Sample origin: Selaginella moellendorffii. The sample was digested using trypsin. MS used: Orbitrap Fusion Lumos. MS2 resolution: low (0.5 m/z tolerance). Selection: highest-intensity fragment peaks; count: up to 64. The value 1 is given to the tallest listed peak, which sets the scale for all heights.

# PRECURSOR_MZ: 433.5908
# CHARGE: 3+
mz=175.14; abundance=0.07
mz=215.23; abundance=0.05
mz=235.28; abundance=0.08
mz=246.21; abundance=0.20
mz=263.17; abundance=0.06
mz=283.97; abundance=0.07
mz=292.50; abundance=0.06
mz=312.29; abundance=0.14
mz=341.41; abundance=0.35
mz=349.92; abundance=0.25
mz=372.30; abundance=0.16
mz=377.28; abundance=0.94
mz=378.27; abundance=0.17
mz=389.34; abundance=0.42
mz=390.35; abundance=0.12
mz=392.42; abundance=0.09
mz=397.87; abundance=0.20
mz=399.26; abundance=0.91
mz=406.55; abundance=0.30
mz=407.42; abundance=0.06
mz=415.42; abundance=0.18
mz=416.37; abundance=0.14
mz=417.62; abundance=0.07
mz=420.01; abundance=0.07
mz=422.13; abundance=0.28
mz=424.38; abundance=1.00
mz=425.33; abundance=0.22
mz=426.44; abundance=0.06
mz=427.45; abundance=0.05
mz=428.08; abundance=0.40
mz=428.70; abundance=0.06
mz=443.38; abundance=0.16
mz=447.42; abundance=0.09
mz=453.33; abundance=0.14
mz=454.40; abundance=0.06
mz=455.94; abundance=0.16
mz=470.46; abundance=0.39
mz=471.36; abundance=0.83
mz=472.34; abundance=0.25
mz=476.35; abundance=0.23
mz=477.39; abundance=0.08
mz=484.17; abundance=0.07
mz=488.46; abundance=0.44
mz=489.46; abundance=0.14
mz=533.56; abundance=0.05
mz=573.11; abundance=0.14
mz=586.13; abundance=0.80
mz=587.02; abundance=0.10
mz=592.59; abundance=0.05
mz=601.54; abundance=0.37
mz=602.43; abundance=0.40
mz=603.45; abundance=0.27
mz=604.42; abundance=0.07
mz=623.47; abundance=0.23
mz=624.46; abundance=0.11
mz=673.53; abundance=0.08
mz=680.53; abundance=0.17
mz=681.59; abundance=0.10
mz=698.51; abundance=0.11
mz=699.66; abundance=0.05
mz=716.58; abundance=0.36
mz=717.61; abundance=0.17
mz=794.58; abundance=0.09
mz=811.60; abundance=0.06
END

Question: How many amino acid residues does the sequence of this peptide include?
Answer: 11 amino acid residues.

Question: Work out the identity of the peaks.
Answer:
y1 +R 175.14
y3 +TL 389.34
y4 +V 488.46
y5 +I 601.54
y6 +D 716.58
y7++ +I 415.42
y8++ +H 484.17
y10++ +GF 586.13
b4 470.46
b6 +ID 698.51
b7 +I 811.60
b7++ 406.55
b8++ +V 455.94
y4-NH3 471.36
b4-NH3 453.33
b7-NH3 794.58
b6++ or y6-H2O++ 349.92
y3-NH3 or y9+++ 372.30
precursor-H2O+++ 428.08
y3 M+1 390.35
b4-NH3 M+1 454.40
y4-NH3 M+1 472.34
y4 M+1 489.46
b6 M+1 699.66
y6 M+1 717.61

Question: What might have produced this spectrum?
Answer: {"KGFHIDIVTLR": 0.99}

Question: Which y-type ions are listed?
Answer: y1, y3, y4, y5, y6, y7, y8 and y10.

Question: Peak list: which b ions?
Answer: b4, b6, b7 and b8.

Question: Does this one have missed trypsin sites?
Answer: Count: 1. Location: after K1.